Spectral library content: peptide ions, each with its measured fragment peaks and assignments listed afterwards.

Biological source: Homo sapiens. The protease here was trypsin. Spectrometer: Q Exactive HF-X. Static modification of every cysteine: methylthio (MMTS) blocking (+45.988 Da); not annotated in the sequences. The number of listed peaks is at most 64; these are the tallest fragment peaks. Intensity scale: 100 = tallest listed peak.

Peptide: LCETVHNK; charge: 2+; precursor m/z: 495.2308
102.055 , 10 <imm(E)>
110.072 , 86 <imm(H)>
120.081 , 77
122.010 , 18
129.102 , 100 <y1-H2O>
130.086 , 29 <y1-NH3>
138.997 , 10
142.068 , 34
147.113 , 69 <y1>
156.076 , 19
157.075 , 31
159.077 , 9
167.335 , 10
169.133 , 18
175.118 , 30
183.172 , 9
185.070 , 15
186.123 , 11
187.090 , 62
198.486 , 10
204.133 , 28
226.117 , 12
226.764 , 90
234.144 , 13
235.093 , 81 <a2>
244.128 , 14 <y2-NH3>
252.108 , 42
253.091 , 14
261.155 , 55 <y2>
263.089 , 10 <b2>
270.119 , 13
294.181 , 38
295.183 , 41
302.796 , 15
351.203 , 18
362.081 , 16
380.203 , 17 <y3-H2O>
381.212 , 19
382.218 , 56
398.215 , 75 <y3>
403.724 , 12
452.259 , 22
459.807 , 9
467.223 , 10 <internal-ETVH>
467.304 , 14
477.824 , 16
497.280 , 18 <y4>
598.332 , 30 <y5>
616.222 , 18
692.330 , 11
709.362 , 11 <y6-H2O>
727.376 , 30 <y6>
749.426 , 11
876.368 , 38 <y7>
Est. probability: 0.99

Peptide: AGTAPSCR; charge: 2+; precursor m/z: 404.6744
101.071 , 4 <a2>
102.055 , 5
104.053 , 6
110.071 , 62
112.087 , 5 <imm(R-NH3)>
113.071 , 3
115.086 , 5
116.071 , 5
119.049 , 8
120.081 , 3
127.086 , 3
129.066 , 3 <b2>
129.102 , 13
130.086 , 7
136.075 , 100
138.066 , 3
141.065 , 3
143.081 , 5
144.076 , 3
145.097 , 3
147.112 , 7
155.081 , 4
156.112 , 4
157.096 , 6
158.092 , 15 <y1-NH3>
159.076 , 3
164.118 , 11
167.081 , 3
173.091 , 6
175.118 , 37 <y1>
183.076 , 3
184.108 , 10
185.091 , 3
201.086 , 12
201.122 , 4
207.112 , 23
209.139 , 22
212.102 , 11 <b3-H2O>
223.155 , 3
227.255 , 4
227.283 , 3
230.113 , 3 <b3>
235.106 , 4
237.134 , 6
254.149 , 3
254.603 , 4 <y4++>
255.145 , 6
258.144 , 4
259.140 , 11
271.176 , 6
272.123 , 6
276.166 , 5
286.139 , 5
288.202 , 15
375.235 , 3
411.147 , 6 <y3>
446.271 , 10
491.176 , 3 <y4-NH3>
508.199 , 13 <y4>
557.305 , 3
573.335 , 8
575.313 , 9
646.350 , 8
672.402 , 5
Est. probability: 0.98

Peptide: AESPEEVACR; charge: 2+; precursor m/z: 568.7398
123.134 , 9
155.081 , 13
173.092 , 32 <a2>
201.087 , 39 <b2>
226.346 , 30
226.376 , 100
226.400 , 13
288.121 , 12 <b3>
395.150 , 14 <y3>
425.183 , 40 <y7++>
623.266 , 37 <y5>
624.260 , 10
752.306 , 16 <y6>
829.000 , 10
849.364 , 38 <y7>
850.356 , 17
936.386 , 27 <y8>
Est. probability: 0.99